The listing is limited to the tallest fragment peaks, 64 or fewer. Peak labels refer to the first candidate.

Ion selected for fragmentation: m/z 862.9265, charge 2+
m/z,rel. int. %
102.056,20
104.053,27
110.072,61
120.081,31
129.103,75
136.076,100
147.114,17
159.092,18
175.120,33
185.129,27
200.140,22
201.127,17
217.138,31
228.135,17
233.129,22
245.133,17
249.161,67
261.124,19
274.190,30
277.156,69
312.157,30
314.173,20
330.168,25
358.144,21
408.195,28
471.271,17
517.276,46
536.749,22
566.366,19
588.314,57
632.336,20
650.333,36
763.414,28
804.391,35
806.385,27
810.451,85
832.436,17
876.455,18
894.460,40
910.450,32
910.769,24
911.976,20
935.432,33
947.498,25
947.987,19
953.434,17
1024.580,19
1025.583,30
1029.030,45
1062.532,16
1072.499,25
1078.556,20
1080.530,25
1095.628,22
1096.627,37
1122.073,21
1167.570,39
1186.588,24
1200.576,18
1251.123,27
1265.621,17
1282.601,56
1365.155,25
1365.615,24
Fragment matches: y1+ 147.114, y5+ 650.333, y6+ 763.414, y7+ 894.460, y8+ 1080.530, y9+ 1167.570, y10+ 1282.601, y13++ 806.385, b2+ 201.127, b3+ 330.168, y1-H2O+ 129.103, y7-H2O+ 876.455, y8-H2O+ 1062.532, b3-H2O+ 312.157, imm E 102.056, imm M 104.053, imm W 159.092
Top candidate: LSEIDSWMLSMREK 99%
Molecular formula: C74H121N19O24S2
Calculated monoisotopic mass: 1723.8273 Da
Mass error: +6.4 ppm
Measured neutral mass: 1723.838 Da
Probably co-isolated: LAEWQATLPELPQAR, 2+, precursor 861.97. Ions: y1+ 175.120, b2+ 185.129, b3+ 314.173, y4+ 471.271, y7+ 810.451, y9+ 1024.580, y10+ 1095.628

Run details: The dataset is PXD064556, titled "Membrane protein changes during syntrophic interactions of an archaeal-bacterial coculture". Species in the dataset: Nitratidesulfovibrio vulgaris str. Hildenborough and Methanococcus maripaludis S2. The sample: material: whole cells; medium: CCMA medium, anaerobic, 37 °C; time: stationary phase. The peptides result from digestion with trypsin. Mass spectrometer: Orbitrap Exploris 480. Fragmentation method: HCD.